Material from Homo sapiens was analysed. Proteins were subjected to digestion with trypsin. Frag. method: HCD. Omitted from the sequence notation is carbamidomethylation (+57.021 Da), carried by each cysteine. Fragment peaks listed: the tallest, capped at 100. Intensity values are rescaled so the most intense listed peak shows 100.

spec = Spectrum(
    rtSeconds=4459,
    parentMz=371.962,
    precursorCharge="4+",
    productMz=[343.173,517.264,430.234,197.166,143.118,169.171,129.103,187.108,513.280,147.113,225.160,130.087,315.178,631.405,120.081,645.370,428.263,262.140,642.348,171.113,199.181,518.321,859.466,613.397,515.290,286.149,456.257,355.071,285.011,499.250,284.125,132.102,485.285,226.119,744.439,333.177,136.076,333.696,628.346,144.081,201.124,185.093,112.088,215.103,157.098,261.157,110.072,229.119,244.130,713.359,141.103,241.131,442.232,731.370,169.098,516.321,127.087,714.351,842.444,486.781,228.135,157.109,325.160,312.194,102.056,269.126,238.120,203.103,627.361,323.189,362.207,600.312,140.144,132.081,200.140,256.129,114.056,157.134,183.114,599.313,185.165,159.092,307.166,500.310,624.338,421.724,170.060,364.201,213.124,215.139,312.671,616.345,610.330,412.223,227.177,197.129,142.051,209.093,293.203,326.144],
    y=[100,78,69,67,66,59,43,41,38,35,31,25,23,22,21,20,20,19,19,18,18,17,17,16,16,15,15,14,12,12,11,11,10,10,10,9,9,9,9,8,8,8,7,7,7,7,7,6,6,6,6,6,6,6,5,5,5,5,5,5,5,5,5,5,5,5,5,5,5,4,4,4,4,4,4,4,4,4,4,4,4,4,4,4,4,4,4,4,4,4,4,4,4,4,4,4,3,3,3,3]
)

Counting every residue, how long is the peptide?
It has 13 residues.

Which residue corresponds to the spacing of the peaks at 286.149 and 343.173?
The difference is 57.024, which corresponds to glycine (G), residue mass 57.021.

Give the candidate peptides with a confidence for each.
REGLGLDVERVNK - very high

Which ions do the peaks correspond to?
E immonium 102.056 | R-NH3 immonium 112.088 | y1-H2O 129.103 | y1-NH3 130.087 | y1 147.113 | GLG internal 228.135 | y2-NH3 244.130 | y2 261.157 | b2-NH3 269.126 | b2 286.149 | a3 315.178 | y5++ 323.189 | b3-H2O 325.160 | b3-NH3 326.144 | b3 343.173 | b8-NH3++ 412.223 | y7-NH3++ 421.724 | a4 428.263 | y7++ 430.234 | b4 456.257 | a5 485.285 | y8++ 486.781 | b5 513.280 | y9++ 515.290 | y5-H2O 627.361 | y5-NH3 628.346 | y5 645.370 | y6 744.439 | y7-NH3 842.444 | y7 859.466